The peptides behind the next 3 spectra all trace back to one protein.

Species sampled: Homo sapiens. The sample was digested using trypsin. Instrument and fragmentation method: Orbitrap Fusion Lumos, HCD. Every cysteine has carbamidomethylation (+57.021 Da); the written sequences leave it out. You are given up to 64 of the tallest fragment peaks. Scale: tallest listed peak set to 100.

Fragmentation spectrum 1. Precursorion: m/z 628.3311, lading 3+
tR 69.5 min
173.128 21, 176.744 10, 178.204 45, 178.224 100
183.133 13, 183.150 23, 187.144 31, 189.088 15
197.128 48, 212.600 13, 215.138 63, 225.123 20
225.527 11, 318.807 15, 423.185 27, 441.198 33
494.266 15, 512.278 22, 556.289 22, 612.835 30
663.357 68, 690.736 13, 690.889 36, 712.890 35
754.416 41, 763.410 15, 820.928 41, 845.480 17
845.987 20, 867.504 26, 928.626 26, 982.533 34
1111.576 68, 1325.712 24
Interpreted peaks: {"a2": 215.138, "b2-H2O": 225.123, "b4-H2O": 441.198, "y4-H2O": 494.266, "y4": 512.278, "y8++": 556.289, "y9++": 612.835, "y10++": 663.357, "y11++": 712.890, "y5": 754.416, "y12++": 763.410, "y13++": 820.928, "y6": 867.504, "y7": 982.533, "y8": 1111.576, "y10": 1325.712}
Match: ELDTVTLEDIK[GG]EHVK (99%)

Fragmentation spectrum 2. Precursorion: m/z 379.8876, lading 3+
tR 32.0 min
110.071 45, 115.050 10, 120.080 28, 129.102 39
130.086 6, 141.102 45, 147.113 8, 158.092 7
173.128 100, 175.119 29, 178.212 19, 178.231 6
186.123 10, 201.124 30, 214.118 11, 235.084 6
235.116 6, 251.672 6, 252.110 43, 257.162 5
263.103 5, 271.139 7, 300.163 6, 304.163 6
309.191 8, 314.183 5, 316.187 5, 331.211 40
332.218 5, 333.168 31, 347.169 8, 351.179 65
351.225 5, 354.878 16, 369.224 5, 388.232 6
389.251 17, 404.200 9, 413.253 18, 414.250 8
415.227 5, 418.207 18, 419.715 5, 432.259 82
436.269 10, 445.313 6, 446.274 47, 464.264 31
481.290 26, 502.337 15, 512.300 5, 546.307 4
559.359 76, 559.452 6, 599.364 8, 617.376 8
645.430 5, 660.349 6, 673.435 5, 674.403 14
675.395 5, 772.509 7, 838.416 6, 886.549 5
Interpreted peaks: {"immonium H": 110.071, "y1-NH3": 158.092, "y1": 175.119, "b2-NH3": 235.084, "b2": 252.110, "y2-NH3": 257.162, "y3-NH3": 314.183, "y3": 331.211, "b3-H2O": 333.168, "b3": 351.179, "y4-H2O": 414.250, "y4-NH3": 415.227, "y4": 432.259, "a4": 436.269, "b4": 464.264, "y5": 674.403, "y7": 886.549}
Match: HNVIK[GG]TGVR (99%)

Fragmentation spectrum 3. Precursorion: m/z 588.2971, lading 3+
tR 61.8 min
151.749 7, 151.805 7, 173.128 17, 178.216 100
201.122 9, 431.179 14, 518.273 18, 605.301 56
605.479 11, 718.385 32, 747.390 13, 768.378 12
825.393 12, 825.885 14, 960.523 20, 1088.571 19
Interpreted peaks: {"a2": 173.128, "b2": 201.122, "b4": 431.179, "y4": 518.273, "y5": 605.301, "y6": 718.385, "y13++": 825.393, "y7": 960.523, "y8": 1088.571}
Match: ISDDLMQK[GG]ISTQNR (99%)

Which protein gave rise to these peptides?
26S proteasome non-ATPase regulatory subunit 3 (PSMD3, O43242).

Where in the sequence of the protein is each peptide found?
ELDTVTLEDIKEHVK (66-80), ISDDLMQKISTQNR (187-200), HNVIKTGVR (400-408).

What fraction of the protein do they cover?
38 of 534 residues; coverage 7%.